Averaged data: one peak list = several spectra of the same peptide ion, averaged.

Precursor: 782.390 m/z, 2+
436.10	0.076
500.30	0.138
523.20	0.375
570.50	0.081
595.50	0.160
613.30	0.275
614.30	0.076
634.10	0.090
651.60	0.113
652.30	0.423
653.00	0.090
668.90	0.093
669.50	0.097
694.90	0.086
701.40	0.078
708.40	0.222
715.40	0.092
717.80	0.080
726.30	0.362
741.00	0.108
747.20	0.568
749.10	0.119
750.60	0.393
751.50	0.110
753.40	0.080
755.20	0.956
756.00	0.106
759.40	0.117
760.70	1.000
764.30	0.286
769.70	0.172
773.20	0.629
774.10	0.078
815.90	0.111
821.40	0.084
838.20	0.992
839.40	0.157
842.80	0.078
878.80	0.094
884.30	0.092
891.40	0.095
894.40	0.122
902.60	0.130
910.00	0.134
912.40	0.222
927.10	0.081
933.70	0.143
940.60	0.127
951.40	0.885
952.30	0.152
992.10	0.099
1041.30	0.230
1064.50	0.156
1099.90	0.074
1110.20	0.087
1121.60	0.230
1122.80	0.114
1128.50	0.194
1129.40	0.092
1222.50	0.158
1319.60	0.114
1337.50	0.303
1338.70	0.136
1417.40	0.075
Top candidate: LIDTGILWESC[+57.0215]EK, 0.99
Mods: carbamidomethylation on C11 | Theoretical neutral mass: 1562.7650 Da | Intensity explained: 51% | Bond coverage: 10 of 12 | Protein match: Uncharacterized protein C22E12.18 (SPAC22E12.18, Q10368) | Protein positions: 150-162 | Taxon: Schizosaccharomyces pombe | Order not fixed by the main ion series: C11-E12
Peak annotations: {"436.10": "y3", "523.20": "y4", "652.30": "y5", "838.20": "y6", "951.40": "y7", "1064.50": "y8", "1121.60": "y9", "1222.50": "y10", "1337.50": "y11", "669.50": "y11^2+", "500.30": "b5", "613.30": "b6", "726.30": "b7", "912.40": "b8", "1041.30": "b9", "1128.50": "b10", "1417.40": "b12", "634.10": "y5-H2O", "1319.60": "y11-H2O", "708.40": "b7-H2O", "894.40": "b8-H2O", "773.20": "p-H2O^2+", "614.30": "b6 isotope", "952.30": "y7 isotope", "1129.40": "b10 isotope", "1338.70": "y11 isotope"}

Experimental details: Derived from Schizosaccharomyces pombe. The method of fragmentation was CID. MS2 resolution: low (0.5 m/z tolerance).